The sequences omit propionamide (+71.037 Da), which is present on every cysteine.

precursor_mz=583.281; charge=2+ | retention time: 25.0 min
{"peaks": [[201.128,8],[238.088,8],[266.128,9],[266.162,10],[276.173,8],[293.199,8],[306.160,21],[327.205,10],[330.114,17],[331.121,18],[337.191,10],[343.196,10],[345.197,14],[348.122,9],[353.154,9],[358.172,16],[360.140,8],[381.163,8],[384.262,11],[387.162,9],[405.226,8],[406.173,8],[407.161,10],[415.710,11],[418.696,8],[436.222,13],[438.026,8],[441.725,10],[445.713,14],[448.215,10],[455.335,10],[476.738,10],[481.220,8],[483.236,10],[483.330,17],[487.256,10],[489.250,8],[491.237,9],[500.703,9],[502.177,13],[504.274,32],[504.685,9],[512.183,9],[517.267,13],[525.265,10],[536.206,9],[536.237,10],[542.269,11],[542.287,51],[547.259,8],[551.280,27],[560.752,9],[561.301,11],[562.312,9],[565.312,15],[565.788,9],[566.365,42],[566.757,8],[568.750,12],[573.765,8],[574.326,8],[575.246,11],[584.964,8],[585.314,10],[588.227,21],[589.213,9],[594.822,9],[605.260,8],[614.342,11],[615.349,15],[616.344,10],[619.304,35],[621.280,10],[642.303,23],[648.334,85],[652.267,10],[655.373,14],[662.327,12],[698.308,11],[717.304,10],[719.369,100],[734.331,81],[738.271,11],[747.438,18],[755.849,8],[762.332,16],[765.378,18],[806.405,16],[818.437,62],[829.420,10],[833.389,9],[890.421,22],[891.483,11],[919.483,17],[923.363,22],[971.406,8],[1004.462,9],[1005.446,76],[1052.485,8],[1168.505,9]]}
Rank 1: EAM[Oxidation]VASLGDTR
P(correct): 99%
Chemical formula: C46H80N14O19S | Calculated mass: 1164.5445 Da | Explained intensity: 21% | Backbone bonds with an ion: 6 of 10 | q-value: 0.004 | Protein match: Adenylate kinase isoenzyme 5 (AK5, Q9Y6K8) | Location: 446-456 | Organism: Homo sapiens | Neutral mass: 1164.547 Da | Order taken from the database: E1-A2, G8-R11
Marked peaks: 719.369 y7 | 648.334 y6 | 818.437 y8 | 551.280 p-CH4SO^2 | 330.114 b3-H2O | 561.301 y5 | 448.215 y4 | 483.236 y9^2 | 348.122 b3 | 605.260 b6

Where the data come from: Origin (species): Homo sapiens. Recorded for this sample: material: cerebral cortex; clinical group: chronic traumatic encephalopathy; extract: sarkosyl-insoluble fraction. Cleavage enzyme: trypsin. Source instrument: timsTOF Pro.